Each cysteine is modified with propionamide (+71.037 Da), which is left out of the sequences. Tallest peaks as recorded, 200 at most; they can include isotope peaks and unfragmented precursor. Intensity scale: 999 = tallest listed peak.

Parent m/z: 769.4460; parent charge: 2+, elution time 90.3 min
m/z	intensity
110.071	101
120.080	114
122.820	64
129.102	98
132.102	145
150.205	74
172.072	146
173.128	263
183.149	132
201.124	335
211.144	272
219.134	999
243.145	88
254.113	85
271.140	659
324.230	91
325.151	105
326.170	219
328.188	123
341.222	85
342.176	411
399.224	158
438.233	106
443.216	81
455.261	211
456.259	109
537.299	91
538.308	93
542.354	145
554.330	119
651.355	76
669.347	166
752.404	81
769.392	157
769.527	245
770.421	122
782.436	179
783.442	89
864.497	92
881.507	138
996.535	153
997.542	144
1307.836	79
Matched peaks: 219.134 y2+ | 271.140 b3+ | 342.176 b4+ | 201.124 y2-H2O+ | 211.144 internal-PL | 326.170 internal-DPL | 455.261 b5+ | 782.436 b8+ | 399.224 internal-AIVD | 996.535 b10+ | 172.072 b2+ | 542.354 y5+ | 132.102 y1+ | 997.542 b10+ isotope | 881.507 b9+ | 183.149 internal-PL-CO | 328.188 internal-IVD | 554.330 b6+ | 438.233 b5-NH3+ | 325.151 b4-NH3+ | 324.230 internal-PLI | 537.299 b6-NH3+ | 783.442 b8+ isotope | 243.145 a3+ | 254.113 b3-NH3+ | 443.216 internal-DIVD
What it could be:
1. NGVAIVDIVDPLISL - 0.99
Modifications: none | Elemental formula: C70H120N16O22 | Mass error: +0.7 ppm | Cleavages seen: 10 of 14 | Precursor neutral mass: 1536.877 Da | Termini: one end was not made by the enzyme

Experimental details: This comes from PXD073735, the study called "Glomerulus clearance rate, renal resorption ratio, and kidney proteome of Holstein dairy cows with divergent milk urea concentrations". The sample originates from Bos taurus. Recorded for this sample: strain: German Holstein; material: kidney cortex and medulla; medium: total mixed ration, 15% crude protein. enzyme=trypsin. Acquisition was done on Q Exactive HF.